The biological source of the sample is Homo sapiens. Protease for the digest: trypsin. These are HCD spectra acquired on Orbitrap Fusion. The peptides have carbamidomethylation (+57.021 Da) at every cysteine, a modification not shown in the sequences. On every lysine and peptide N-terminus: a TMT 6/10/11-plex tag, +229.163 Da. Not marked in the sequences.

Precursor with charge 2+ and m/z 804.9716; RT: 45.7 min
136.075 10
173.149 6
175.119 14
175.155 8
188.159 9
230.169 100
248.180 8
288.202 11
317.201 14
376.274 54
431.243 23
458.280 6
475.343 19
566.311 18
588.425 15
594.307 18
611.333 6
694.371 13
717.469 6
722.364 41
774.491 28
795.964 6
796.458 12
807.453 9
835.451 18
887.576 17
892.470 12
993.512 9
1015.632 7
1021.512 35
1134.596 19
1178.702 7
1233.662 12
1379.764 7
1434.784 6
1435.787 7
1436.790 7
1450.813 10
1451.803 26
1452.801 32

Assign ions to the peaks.
imm. Y 136.075
tag ion 230.169
b1 317.201
y1 376.274
b2 431.243
y2 475.343
a3 566.311
y3 588.425
b3 594.307
a4 694.371
y4 717.469
b4 722.364
y5 774.491
prec-H2O²⁺ 795.964
prec-NH3²⁺ 796.458
a5 807.453
b5 835.451
y6 887.576
b6 892.470
a7 993.512
y7 1015.632
b7 1021.512
b8 1134.596
y8 1178.702
b9 1233.662

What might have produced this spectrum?
* SNYQLGELVK [99%]

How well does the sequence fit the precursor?
Calculated m/z: 804.9717; error: -0.1 ppm.

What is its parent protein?
Exportin-7 (XPO7, Q9UIA9), residues 339 to 348.

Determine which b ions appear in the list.
b1, b2, b3, b4, b5, b6, b7, b8 and b9.